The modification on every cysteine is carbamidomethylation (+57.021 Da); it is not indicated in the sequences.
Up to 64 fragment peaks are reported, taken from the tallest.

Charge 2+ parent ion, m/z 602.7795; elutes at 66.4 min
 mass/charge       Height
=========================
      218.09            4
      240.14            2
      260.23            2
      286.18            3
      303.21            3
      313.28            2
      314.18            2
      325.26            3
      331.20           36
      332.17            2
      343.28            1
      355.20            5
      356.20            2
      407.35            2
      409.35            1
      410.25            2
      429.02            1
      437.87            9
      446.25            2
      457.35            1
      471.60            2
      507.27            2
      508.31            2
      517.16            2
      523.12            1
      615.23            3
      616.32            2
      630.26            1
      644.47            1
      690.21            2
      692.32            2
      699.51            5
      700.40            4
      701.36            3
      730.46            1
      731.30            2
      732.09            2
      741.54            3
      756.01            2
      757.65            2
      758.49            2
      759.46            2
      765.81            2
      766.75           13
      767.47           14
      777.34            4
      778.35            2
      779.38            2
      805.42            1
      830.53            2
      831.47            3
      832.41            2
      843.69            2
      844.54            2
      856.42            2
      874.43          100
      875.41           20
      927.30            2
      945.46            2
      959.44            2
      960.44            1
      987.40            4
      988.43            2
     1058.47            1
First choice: CGLPSDEGELK (confident)
Modified residues: only the fixed ones | Calculated mass: 1203.5442 Da | Intensity explained: 58% | Bonds covered: 4 of 10 | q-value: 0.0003 | Species: Bdellovibrio bacteriovorus | Order not shown by the fragments: C1-G2, S5-E9, L10-K11
Fragment assignments:
y2 +LK	260.23
y7	777.34
y8 +P	874.43
y8 2+	437.87
b2 +CG	218.09
b3 +L	331.20
b3-NH3	314.18
b4-H2O	410.25
a3	303.21
a7	731.30
y7 M+1	778.35
y8 M+1	875.41

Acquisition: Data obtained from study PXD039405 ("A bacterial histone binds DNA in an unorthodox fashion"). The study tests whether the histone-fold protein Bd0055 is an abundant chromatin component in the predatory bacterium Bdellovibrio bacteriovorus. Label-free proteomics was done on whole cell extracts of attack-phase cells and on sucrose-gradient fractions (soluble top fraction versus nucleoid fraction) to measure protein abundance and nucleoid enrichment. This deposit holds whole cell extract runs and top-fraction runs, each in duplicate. Experimental condition: organism: Bdellovibrio bacteriovorus; material: cells; extract: sucrose gradient top fraction (soluble cytosolic proteins); method: LTQ Orbitrap Velos, CID, 120 min stepped gradient. Peptides were generated by digestion with trypsin. Which fragmentation method? CID. Fragment masses are of low resolution, good to about 0.5 m/z.